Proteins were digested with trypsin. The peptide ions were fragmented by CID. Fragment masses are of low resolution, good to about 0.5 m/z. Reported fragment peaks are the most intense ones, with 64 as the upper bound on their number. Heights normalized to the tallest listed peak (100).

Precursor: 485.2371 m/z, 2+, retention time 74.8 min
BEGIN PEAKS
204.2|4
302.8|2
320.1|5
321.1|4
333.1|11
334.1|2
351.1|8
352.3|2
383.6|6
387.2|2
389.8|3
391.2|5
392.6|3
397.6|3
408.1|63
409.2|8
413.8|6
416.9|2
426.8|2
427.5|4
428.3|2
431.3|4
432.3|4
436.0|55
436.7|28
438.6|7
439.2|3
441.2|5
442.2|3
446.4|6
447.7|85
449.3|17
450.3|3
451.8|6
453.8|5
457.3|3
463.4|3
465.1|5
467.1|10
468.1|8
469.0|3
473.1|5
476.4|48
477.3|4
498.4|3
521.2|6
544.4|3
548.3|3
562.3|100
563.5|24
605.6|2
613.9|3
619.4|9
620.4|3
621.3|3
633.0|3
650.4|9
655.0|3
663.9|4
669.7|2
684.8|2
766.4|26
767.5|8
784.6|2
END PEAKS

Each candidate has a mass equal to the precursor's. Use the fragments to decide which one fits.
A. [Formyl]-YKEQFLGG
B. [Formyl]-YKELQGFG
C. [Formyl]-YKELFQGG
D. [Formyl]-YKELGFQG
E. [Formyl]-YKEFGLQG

The answer is D, [Formyl]-YKELGFQG. Matched b and y ions per candidate: 6 for A, 8 for B, 8 for C, 13 for D and 9 for E.

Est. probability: 90%
Assignments: y2 204.2 | y3 351.1 | y4 408.1 | y6 650.4 | b2 320.1 | b3 449.3 | b4 562.3 | b5 619.4 | b6 766.4 | b7^2+ 447.7 | y3-18 333.1 | y4-17 391.2 | b3-18 431.3 | b4-18 544.4 | precursor-18^2+ 476.4 | y3 M+1 352.3 | y4 M+1 409.2 | b3 M+1 450.3 | b4 M+1 563.5 | b5 M+1 620.4 | b6 M+1 767.5